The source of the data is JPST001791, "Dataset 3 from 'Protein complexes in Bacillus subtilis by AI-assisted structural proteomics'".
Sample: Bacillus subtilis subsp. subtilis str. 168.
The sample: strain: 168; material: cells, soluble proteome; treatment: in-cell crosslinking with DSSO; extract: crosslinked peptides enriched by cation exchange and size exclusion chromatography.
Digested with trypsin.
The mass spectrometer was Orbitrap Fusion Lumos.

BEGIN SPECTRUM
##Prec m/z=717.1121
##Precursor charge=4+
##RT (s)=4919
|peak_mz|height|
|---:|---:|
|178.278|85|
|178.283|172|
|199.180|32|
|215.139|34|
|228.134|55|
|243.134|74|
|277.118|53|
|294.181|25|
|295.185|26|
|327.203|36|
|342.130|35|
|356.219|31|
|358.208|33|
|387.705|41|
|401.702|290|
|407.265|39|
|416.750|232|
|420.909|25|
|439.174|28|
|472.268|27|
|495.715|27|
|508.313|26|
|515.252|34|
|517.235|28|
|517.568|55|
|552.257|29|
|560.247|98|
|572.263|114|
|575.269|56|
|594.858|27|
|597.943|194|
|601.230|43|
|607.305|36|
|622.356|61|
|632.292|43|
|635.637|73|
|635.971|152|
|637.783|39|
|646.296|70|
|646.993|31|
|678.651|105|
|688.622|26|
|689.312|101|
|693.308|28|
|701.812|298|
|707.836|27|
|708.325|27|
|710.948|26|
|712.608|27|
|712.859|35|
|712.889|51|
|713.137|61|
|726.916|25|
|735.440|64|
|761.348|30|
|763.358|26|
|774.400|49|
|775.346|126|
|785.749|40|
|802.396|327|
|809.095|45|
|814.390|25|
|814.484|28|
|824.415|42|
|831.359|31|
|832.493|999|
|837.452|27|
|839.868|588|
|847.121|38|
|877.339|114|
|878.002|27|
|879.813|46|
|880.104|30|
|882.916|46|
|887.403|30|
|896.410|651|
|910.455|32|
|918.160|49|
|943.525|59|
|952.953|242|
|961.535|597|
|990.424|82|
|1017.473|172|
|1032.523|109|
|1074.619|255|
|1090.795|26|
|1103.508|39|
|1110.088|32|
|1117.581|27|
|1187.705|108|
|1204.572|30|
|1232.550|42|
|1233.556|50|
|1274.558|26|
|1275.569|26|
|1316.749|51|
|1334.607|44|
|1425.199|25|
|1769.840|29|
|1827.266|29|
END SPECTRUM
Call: SHHNVGGLPEDMQFELIEPLNTLFK (very strong)
Elemental formula: C129H197N33O39S
Theoretical neutral mass: 2864.4167 Da
Share of listed intensity explained: 77%
Bond coverage: 17 of 24
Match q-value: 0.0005
From protein: GMP synthase [glutamine-hydrolyzing] (guaA, P29727)
Precursor neutral mass: 2864.419 Da
Ion assignments: 215.139 int(TL), 228.134 int(LN), 243.134 int(EL), 277.118 int(FE), 294.181 y2, 327.203 int(VGGL), 342.130 int(PED), 356.219 int(ELI), 401.702 b8(2+), 407.265 y3, 416.750 y7(2+), 472.268 y8-18(2+), 508.313 y4, 517.235 b14(3+), 560.247 b15(3+), 572.263 b11(2+), 575.269 b5, 597.943 b16(3+), 601.230 int(PEDMQ), 622.356 y5, 632.292 b6, 635.637 b17(3+), 635.971 b17(3+) isotope, 637.783 b12(2+), 678.651 b18(3+), 689.312 b7, 701.812 b13(2+), 712.608 precursor-18(4+), 712.859 precursor-17(4+), 735.440 y6, 774.400 a8, 775.346 b14(2+), 802.396 b8, 814.484 y7-18, 831.359 b15-17(2+), 832.493 y7, 839.868 b15(2+), 887.403 b16-18(2+), 896.410 b16(2+), 943.525 y8-18, 952.953 b17(2+), 961.535 y8, 1017.473 b18(2+), 1032.523 y17(2+), 1074.619 y9, 1117.581 y19(2+), 1187.705 y10, 1274.558 b12, 1275.569 b12 isotope, 1316.749 y11